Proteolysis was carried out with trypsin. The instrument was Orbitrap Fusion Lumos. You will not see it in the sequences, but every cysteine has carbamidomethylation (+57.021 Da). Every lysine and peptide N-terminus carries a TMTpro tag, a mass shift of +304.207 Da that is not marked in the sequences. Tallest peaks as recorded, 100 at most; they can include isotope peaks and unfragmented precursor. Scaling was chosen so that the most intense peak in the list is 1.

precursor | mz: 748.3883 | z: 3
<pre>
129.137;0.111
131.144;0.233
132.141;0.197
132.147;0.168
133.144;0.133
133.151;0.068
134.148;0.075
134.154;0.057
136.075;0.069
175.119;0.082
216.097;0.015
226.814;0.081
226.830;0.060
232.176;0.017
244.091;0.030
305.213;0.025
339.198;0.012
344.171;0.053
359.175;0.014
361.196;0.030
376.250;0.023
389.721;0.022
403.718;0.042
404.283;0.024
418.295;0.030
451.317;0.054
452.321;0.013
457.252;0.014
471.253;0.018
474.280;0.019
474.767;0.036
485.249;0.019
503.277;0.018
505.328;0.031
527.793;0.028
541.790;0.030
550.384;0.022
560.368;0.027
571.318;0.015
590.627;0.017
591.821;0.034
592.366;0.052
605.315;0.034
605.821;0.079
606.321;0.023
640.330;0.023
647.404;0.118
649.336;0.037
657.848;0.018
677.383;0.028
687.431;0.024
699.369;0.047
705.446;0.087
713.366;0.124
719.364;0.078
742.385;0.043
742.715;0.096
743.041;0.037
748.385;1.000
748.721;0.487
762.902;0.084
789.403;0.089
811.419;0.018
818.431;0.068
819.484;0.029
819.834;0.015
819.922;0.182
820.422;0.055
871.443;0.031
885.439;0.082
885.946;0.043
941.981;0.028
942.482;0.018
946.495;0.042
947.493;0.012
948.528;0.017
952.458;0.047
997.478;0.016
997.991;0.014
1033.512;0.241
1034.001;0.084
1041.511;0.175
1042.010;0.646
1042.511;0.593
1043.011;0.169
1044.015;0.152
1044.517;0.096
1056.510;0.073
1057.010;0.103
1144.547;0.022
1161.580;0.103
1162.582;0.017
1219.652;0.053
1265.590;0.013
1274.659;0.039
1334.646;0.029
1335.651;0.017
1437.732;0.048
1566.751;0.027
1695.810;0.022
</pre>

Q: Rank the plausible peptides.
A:
#1 SREEYLQSQVNMLWR	0.99

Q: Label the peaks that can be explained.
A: 175.119: y1 | 361.196: y2 | 474.280: y3 | 605.315: y4 | 719.364: y5 | 818.431: y6 | 946.495: y7 | 1033.512: y8 | 1161.580: y9 | 1274.659: y10 | 1437.732: y11 | 1566.751: y12 | 1695.810: y13 | 677.383: b3 | 339.198: b3^2+ | 403.718: b4^2+ | 485.249: b5^2+ | 541.790: b6^2+ | 605.821: b7^2+ | 649.336: b8^2+ | 713.366: b9^2+ | 762.902: b10^2+ | 819.922: b11^2+ | 885.439: b12^2+ | 941.981: b13^2+ | 344.171: y2-17 | 457.252: y3-17 | 1144.547: y9-17 | 789.403: b4-17 | 952.458: b5-17 | 640.330: b8-18^2+ | 742.385: p-18^3+ | 742.715: p-17^3+ | 748.385: p^3+ | 216.097: internal QS | 359.175: internal NML | 136.075: imm(Y) | 305.213: tag ion | 129.137: tag reporter | 131.144: tag reporter | 132.141: tag reporter | 132.147: tag reporter | 133.144: tag reporter | 133.151: tag reporter | 134.148: tag reporter | 134.154: tag reporter | 606.321: b7^2+ M+1 | 748.721: p^3+ M+1 | 820.422: b11^2+ M+1 | 885.946: b12^2+ M+1 | 942.482: b13^2+ M+1 | 947.493: y7 M+1 | 1162.582: y9 M+1

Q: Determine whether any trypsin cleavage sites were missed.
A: Cleavage did not occur after R2; the total is 1.

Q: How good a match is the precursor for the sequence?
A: The computed m/z is 748.3903; the error is therefore -2.6 ppm.